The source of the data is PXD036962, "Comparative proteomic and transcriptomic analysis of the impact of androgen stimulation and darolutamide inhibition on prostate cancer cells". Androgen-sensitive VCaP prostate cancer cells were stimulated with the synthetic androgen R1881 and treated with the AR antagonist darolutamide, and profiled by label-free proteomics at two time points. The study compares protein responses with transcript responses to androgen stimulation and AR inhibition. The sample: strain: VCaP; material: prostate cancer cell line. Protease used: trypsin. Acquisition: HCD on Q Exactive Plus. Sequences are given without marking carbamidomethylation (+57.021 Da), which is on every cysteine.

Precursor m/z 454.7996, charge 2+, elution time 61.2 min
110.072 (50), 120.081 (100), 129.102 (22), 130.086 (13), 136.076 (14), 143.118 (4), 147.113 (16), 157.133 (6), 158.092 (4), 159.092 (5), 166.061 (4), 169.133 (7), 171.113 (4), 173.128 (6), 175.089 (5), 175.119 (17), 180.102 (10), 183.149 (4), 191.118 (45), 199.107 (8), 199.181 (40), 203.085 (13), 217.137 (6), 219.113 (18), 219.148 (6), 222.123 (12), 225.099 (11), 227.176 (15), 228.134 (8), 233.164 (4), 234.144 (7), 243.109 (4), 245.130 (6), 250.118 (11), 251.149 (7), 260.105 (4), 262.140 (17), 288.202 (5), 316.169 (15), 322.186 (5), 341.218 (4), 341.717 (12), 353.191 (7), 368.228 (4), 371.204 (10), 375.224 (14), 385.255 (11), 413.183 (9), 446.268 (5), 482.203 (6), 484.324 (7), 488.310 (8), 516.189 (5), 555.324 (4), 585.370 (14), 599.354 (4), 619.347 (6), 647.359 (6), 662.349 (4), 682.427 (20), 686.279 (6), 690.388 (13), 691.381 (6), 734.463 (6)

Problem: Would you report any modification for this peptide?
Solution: The answer is no.

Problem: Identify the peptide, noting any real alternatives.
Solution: LIPTVPLR
ID confidence: firm

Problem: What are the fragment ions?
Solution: 158.092 y(1)-NH3; 175.119 y(1); 199.181 a(2); 227.176 b(2); 288.202 y(2); 341.717 y(6) 2+; 368.228 y(3)-NH3; 385.255 y(3); 484.324 y(4); 585.370 y(5); 682.427 y(6)
Probable second peptide in the scan: AFAMIIDK (2+), giving 147.113 y(1); 219.113 b(2); 262.140 y(2); 375.224 y(3); 488.310 y(4); 619.347 y(5); 647.359 b(6); 690.388 y(6)